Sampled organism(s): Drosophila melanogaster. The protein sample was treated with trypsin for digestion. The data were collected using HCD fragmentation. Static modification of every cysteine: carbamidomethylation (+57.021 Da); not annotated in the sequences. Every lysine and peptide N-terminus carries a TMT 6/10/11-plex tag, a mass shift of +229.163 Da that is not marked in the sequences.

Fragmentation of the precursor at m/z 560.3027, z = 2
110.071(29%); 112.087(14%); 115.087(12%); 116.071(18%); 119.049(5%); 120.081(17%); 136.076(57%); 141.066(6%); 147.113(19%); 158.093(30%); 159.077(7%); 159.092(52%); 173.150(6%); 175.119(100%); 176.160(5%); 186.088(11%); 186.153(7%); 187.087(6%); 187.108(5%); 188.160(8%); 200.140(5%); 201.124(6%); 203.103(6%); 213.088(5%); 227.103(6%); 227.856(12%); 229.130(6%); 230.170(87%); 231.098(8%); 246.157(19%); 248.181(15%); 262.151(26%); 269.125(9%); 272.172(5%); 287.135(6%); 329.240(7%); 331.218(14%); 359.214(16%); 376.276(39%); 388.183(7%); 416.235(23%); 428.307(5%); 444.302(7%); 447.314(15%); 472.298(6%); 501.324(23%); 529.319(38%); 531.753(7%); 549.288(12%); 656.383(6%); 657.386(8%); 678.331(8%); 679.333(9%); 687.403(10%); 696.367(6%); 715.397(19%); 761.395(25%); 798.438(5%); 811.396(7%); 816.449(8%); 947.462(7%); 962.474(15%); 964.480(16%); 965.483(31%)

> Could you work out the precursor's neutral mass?
1118.591 Da, where the mass equals 2 times (m/z − 1.00728).

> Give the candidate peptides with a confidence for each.
EGLWTER [99%]

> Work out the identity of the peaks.
immonium R-NH3 = 112.087 | y1-NH3 = 158.093 | immonium W = 159.092 | y1 = 175.119 | intact tag = 230.170 | y2-NH3 = 287.135 | a1 = 331.218 | b1 = 359.214 | y3-NH3 = 388.183 | b2 = 416.235 | a3 = 501.324 | b3 = 529.319 | a4 = 687.403 | b4 = 715.397 | y6 = 761.395 | b5-H2O = 798.438 | b5 = 816.449

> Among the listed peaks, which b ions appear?
b1, b2, b3, b4 and b5.

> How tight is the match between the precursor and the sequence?
The deviation from the calculated m/z of 560.3034 is -1.3 ppm.

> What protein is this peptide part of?
Helicase domino (dom, Q9NDJ2), residues 499 to 505 (other genes whose proteins hold it: 1).

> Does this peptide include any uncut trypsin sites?
None present.